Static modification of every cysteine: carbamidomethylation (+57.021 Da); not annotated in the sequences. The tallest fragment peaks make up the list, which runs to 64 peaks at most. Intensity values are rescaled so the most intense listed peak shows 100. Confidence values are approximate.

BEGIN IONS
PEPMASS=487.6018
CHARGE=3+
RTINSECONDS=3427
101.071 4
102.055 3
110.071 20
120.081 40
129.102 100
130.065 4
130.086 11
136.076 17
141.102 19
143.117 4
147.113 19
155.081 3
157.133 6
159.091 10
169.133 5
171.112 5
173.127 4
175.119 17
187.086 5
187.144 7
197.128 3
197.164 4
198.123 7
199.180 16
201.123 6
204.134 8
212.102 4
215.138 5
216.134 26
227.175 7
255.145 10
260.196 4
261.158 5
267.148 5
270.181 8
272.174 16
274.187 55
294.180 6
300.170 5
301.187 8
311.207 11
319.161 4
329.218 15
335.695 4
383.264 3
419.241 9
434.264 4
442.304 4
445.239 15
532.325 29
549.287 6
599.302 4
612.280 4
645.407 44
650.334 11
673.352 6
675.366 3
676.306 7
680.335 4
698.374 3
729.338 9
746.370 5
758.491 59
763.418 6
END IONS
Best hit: KHWFVLTDSSLK, confident
PTMs: none; Calculated monoisotopic mass: 1459.7823 Da; Mass error: +0.8 ppm; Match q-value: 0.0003; Source protein: TRIO and F-actin-binding protein (TRIOBP, Q9H2D6); Organism: Homo sapiens; Order taken from the database: K1-F4
Peak annotations:
| m/z | ion |
|---|---|
| 147.113 | y1 |
| 260.196 | y2 |
| 434.264 | y4 |
| 549.287 | y5 |
| 650.334 | y6 |
| 763.418 | y7 |
| 599.302 | b4 |
| 698.374 | b5 |
| 129.102 | y1-H2O |
| 130.086 | y1-NH3 |
| 329.218 | y3-H2O |
| 110.071 | H immonium |
| 120.081 | F immonium |
| 159.091 | W immonium |
Likely interfering peptide: SKLILFPR (2+, m/z 487.31): y1 175.119, b2 216.134, y3 419.241, b4 442.304, y4 532.325, y5 645.407, y6 758.491

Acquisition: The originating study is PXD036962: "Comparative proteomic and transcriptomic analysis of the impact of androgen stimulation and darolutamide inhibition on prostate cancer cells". The biological source of the sample is Homo sapiens. Recorded for this sample: strain: VCaP; material: prostate cancer cell line. Proteins were proteolysed with trypsin. The peptide ions were fragmented by HCD; the mass spectrometer was Q Exactive Plus.